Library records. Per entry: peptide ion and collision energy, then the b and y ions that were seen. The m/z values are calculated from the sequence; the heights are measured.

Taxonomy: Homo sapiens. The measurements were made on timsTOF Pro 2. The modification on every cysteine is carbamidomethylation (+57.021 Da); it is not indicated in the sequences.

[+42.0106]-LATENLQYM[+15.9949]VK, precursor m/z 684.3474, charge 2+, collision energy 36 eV
- 328.187 = 86 b3
- 571.272 = 81 b5
- 684.339 = 16 y5
- 684.356 = 100 b6
- 797.423 = 42 y6

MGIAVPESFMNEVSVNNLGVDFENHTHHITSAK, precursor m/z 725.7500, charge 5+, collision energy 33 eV
- 302.153 = 30 b3
- 305.182 = 56 y3
- 373.190 = 49 b4
- 406.230 = 41 y4
- 472.259 = 35 b5
- 519.314 = 14 y5
- 573.294 = 56 y10++
- 637.815 = 44 y11++
- 656.373 = 54 y6
- 698.354 = 74 b7
- 711.350 = 56 y12++
- 768.863 = 44 y13++
- 785.386 = 16 b8
- 818.397 = 43 y14++
- 846.908 = 100 y15++
- 903.450 = 41 y16++
- 932.455 = 32 b9
- 1017.493 = 49 y18++
- 1067.027 = 35 y19++
- 1110.543 = 36 y20++

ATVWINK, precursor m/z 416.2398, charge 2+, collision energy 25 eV
- 261.156 = 32 y2
- 272.160 = 14 b3
- 374.240 = 54 y3
- 458.240 = 27 b4
- 560.319 = 100 y4
- 659.388 = 81 y5
- 760.435 = 21 y6

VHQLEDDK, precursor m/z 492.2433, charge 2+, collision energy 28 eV
- 237.135 = 76 b2
- 262.140 = 72 y2
- 365.193 = 62 b3
- 377.167 = 100 y3
- 506.209 = 37 y4
- 607.320 = 78 b5
- 619.293 = 19 y5
- 722.347 = 56 b6
- 747.352 = 69 y6
- 837.374 = 16 b7

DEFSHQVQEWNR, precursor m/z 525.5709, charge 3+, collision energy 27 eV
- 245.077 = 13 b2
- 289.162 = 14 y2
- 366.675 = 23 y5++
- 372.651 = 33 b6++
- 392.145 = 17 b3
- 422.185 = 23 b7++
- 475.241 = 17 y3
- 486.215 = 26 b8++
- 548.768 = 55 y8++
- 592.284 = 71 y9++
- 604.284 = 50 y4
- 616.236 = 25 b5
- 665.818 = 100 y10++
- 732.342 = 80 y5
- 744.295 = 57 b6
- 831.411 = 15 y6
- 843.363 = 12 b7
- 959.469 = 12 y7
- 971.422 = 13 b8
- 1096.528 = 7 y8

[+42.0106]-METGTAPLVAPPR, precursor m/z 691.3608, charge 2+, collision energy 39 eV
- 303.101 = 31 b2
- 369.224 = 45 y3
- 404.149 = 25 b3
- 440.262 = 45 y4
- 539.330 = 58 y5
- 562.218 = 26 b5
- 652.414 = 8 y6
- 749.467 = 100 y7
- 820.504 = 17 y8
- 921.552 = 19 y9
- 978.573 = 40 y10
- 1079.621 = 6 y11

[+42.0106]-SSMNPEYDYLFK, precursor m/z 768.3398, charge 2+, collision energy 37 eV
- 217.082 = 33 b2
- 294.181 = 62 y2
- 348.122 = 100 b3
- 407.265 = 33 y3
- 462.165 = 36 b4
- 559.218 = 10 b5
- 570.329 = 56 y4
- 685.356 = 58 y5
- 688.261 = 11 b6
- 848.419 = 69 y6
- 851.324 = 24 b7
- 966.351 = 21 b8
- 977.461 = 22 y7
- 1074.514 = 54 y8
- 1129.414 = 28 b9
- 1188.557 = 21 y9
- 1319.598 = 32 y10

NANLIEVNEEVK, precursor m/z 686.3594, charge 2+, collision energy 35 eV
- 300.130 = 76 b3
- 375.224 = 23 y3
- 413.214 = 39 b4
- 504.266 = 17 y4
- 526.298 = 21 b5
- 618.309 = 26 y5
- 655.341 = 29 b6
- 717.378 = 44 y6
- 754.409 = 16 b7
- 846.420 = 100 y7
- 959.504 = 31 y8
- 1072.589 = 26 y9
- 1186.631 = 6 y10

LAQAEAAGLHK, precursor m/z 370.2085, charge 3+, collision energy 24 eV
- 284.172 = 99 y2
- 313.187 = 35 b3
- 384.224 = 100 b4
- 397.256 = 65 y3
- 454.277 = 69 y4
- 513.267 = 16 b5
- 525.314 = 62 y5
- 596.352 = 57 y6
- 712.362 = 34 b8
- 725.394 = 60 y7
- 796.431 = 66 y8